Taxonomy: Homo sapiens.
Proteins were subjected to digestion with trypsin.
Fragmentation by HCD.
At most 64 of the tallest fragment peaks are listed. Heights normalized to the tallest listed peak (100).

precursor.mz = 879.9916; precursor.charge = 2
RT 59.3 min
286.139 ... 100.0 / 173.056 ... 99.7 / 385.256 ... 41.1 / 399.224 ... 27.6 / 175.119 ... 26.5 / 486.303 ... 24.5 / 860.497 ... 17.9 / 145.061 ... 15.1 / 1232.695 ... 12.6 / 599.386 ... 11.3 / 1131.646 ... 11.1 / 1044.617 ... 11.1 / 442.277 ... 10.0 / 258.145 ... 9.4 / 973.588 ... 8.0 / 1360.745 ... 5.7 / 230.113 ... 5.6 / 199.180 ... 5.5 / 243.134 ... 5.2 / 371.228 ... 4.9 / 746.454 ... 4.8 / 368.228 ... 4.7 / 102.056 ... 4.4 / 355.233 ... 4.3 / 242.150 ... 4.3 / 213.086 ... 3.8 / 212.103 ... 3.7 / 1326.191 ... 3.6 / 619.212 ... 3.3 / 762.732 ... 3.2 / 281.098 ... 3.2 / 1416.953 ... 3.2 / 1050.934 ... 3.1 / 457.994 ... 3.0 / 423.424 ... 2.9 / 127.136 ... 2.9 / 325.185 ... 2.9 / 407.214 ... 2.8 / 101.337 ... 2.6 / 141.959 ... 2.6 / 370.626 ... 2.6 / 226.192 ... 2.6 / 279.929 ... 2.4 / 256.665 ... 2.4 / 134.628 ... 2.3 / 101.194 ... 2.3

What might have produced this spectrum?
[Carbamyl]-ELIQTSALNFLTPLR
P(correct): 99%

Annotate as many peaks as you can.
m/z 102.06: imm. E
m/z 145.06: a1+
m/z 173.06: b1+
m/z 175.12: y1+
m/z 212.10: internal QT-H2O
m/z 230.11: internal QT
m/z 242.15: internal IQ
m/z 258.15: a2+
m/z 286.14: b2+
m/z 355.23: internal LIQ
m/z 368.23: y3-NH3+
m/z 371.23: a3+
m/z 385.26: y3+
m/z 399.22: b3+
m/z 486.30: y4+
m/z 599.39: y5+
m/z 746.45: y6+
m/z 860.50: y7+
m/z 973.59: y8+
m/z 1044.62: y9+
m/z 1131.65: y10+
m/z 1232.70: y11+
m/z 1360.75: y12+

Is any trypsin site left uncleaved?
No missed sites.